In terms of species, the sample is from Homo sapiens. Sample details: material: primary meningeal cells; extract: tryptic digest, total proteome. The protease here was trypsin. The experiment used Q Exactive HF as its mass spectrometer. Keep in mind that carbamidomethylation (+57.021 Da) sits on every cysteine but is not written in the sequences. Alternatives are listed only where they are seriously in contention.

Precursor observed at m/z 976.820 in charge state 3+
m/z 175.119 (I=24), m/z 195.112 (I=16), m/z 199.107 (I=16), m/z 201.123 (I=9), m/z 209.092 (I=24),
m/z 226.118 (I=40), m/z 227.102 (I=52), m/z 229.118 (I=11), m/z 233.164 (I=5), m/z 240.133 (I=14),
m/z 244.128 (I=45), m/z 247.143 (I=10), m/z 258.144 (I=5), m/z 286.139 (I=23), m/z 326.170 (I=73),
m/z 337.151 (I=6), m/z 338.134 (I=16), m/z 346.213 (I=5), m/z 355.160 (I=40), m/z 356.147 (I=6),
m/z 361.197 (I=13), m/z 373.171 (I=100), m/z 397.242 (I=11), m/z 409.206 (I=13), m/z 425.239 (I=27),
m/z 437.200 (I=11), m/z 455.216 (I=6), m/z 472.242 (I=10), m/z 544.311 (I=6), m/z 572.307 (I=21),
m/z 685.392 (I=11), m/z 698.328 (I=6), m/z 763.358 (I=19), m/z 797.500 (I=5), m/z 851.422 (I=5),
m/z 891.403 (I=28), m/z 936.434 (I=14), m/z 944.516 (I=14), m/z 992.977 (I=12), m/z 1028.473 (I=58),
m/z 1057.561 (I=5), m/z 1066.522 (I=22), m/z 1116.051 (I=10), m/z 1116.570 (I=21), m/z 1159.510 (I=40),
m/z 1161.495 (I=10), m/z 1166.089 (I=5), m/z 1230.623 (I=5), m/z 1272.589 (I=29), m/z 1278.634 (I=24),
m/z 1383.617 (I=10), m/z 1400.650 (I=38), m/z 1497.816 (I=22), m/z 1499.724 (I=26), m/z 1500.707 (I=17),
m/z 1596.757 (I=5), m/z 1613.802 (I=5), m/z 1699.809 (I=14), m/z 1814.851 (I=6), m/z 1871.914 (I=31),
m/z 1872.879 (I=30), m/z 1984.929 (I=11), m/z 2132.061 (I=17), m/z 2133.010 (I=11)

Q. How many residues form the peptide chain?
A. The peptide is 24 residues long.

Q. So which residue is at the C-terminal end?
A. Arginine, i.e. R.

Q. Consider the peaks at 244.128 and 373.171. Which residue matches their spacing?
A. The residue matching the gap of 129.043 is glutamate (E), residue mass 129.043.

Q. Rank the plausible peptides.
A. DKEPEVVFIGDSLVQLMHQCEIWR
ID confidence: 0.99
Alternative assignments: none close

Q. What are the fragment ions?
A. 175.119 is y1, 201.123 is SL internal, 226.118 is b2-H2O, 227.102 is b2-NH3, 229.118 is EV internal, 240.133 is KE-H2O internal, 244.128 is b2, 247.143 is VF internal, 258.144 is KE internal, 286.139 is IGD internal, 326.170 is PEV internal, 346.213 is VVF internal, 355.160 is b3-H2O, 356.147 is b3-NH3, 361.197 is y2, 373.171 is b3, 425.239 is PEVV internal, 437.200 is y6-H2O^2, 455.216 is EPEV internal, 572.307 is PEVVF internal, 685.392 is PEVVFI internal, 698.328 is b6, 763.358 is y5, 891.403 is y6, 936.434 is y15^2, 992.977 is y16^2, 1028.473 is y7, 1057.561 is b9, 1066.522 is y17^2, 1116.051 is y18^2, 1159.510 is y8, 1272.589 is y9, 1278.634 is y21^2, 1383.617 is y10-NH3, 1400.650 is y10, 1499.724 is y11, 1699.809 is y13, 1814.851 is y14, 1871.914 is y15, 2132.061 is y17

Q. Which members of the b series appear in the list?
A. b2, b3, b6 and b9.

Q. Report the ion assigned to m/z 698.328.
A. m/z: 698.328 | Ion: b6 | Description: the first 6 residues (DKEPEV), charge 1+

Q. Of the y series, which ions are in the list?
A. y1, y2, y5, y6, y7, y8, y9, y10, y11, y13, y14, y15, y16, y17, y18 and y21.

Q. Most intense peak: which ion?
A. m/z 373.171 is labelled b3, which refers to the first 3 residues (DKE), charge 1+.